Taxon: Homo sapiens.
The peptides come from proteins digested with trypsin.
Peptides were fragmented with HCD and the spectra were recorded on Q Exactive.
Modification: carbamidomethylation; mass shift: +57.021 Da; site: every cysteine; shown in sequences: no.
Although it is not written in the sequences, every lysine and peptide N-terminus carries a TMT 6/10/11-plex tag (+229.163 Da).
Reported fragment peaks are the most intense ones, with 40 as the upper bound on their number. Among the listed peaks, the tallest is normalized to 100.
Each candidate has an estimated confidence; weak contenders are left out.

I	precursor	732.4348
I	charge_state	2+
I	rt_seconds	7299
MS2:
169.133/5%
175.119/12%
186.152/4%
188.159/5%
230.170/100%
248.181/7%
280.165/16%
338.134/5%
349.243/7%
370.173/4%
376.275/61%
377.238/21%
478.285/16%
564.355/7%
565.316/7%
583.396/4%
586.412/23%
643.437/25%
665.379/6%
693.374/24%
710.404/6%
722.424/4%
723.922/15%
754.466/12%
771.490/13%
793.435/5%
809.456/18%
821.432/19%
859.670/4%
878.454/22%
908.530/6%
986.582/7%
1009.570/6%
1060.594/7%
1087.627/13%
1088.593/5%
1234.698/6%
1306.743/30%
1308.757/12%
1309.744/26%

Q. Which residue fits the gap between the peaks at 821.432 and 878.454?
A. The gap is 57.022, which matches glycine (G), residue mass 57.021.

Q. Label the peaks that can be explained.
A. 376.275 [y1] | 586.412 [y3] | 643.437 [y4] | 771.490 [y5] | 986.582 [y7] | 1087.627 [y8] | 377.238 [b1] | 478.285 [b2] | 565.316 [b3] | 693.374 [b4] | 821.432 [b5] | 878.454 [b6] | 1088.593 [b8] | 754.466 [y5-NH3] | 349.243 [a1] | 665.379 [a4] | 793.435 [a5] | 1060.594 [a8] | 723.922 [p-NH3 2+] | 230.170 [cleaved tag]

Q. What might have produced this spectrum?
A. FTSQQGPIK, 99%

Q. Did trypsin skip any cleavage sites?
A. It has none.

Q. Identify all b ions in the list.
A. b1, b2, b3, b4, b5, b6 and b8.

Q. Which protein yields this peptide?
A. CTTNBP2 N-terminal-like protein (CTTNBP2NL, Q9P2B4), residues 512 to 520.